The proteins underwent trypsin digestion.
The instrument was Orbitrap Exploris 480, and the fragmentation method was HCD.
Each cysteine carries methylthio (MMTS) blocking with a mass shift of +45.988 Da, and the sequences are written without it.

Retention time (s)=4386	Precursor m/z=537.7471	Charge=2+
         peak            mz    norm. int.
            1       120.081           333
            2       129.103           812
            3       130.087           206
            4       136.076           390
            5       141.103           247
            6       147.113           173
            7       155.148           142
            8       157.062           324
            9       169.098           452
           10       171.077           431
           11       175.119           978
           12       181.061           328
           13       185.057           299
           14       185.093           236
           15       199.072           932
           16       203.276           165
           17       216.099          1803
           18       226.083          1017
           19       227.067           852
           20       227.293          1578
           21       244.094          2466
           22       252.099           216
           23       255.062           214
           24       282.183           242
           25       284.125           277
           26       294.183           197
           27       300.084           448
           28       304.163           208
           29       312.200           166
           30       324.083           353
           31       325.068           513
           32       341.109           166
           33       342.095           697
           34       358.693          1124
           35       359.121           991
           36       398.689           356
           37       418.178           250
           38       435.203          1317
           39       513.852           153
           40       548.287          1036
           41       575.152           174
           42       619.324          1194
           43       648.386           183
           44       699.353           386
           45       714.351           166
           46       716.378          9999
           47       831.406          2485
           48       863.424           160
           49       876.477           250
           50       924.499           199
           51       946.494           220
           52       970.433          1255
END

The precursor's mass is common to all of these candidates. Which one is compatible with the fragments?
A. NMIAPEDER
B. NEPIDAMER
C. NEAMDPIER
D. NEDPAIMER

D, peptide NEDPAIMER.

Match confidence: 99%
Assigned peaks: 175.12 [y1], 304.16 [y2], 435.20 [y3], 548.29 [y4], 619.32 [y5], 716.38 [y6], 358.69 [y6^2], 831.41 [y7], 244.09 [b2], 359.12 [b3], 418.18 [y3-NH3], 699.35 [y6-NH3], 226.08 [b2-H2O], 227.07 [b2-NH3], 341.11 [b3-H2O], 342.10 [b3-NH3], 216.10 [a2], 141.10 [internal-PA-CO], 169.10 [internal-PA], 282.18 [internal-PAI], 284.13 [internal-DPA]